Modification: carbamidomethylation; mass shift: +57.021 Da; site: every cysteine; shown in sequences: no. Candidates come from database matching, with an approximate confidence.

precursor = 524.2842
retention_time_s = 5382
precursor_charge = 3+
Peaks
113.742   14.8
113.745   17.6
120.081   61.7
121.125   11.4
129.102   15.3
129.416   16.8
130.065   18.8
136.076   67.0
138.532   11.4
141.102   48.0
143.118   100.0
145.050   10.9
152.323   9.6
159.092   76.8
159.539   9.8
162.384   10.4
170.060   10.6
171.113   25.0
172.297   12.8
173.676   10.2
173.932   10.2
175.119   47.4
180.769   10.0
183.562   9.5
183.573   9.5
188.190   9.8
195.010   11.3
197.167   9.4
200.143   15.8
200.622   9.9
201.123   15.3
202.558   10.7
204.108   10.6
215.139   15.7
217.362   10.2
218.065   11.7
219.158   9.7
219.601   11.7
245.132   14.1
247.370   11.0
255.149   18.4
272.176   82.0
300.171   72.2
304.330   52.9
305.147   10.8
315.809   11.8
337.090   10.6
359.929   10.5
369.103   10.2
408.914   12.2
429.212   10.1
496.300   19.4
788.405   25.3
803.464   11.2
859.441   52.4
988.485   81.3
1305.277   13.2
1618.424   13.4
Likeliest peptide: GLIWLEAYEAHLR (prob. 0.99)
Elemental formula: C74H111N19O19 | Monoisotopic mass: 1569.8304 Da | Explained intensity: 38% | Backbone bonds with an ion: 6 of 12 | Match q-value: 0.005 | Neutral mass: 1569.831 Da | Order not shown by the fragments: G1-L2, I3-L5, Y8-E9, A10-L12
Peak annotations:
* 143.118 = a2+
* 988.485 = y8+
* 159.092 = imm(W)
* 136.076 = imm(Y)
* 859.441 = y7+
* 175.119 = y1+
* 788.405 = y6+
* 171.113 = b2+
* 496.300 = y4+
* 429.212 = internal WLE

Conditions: Protease: trypsin. Measurements were performed with Q Exactive as the instrument.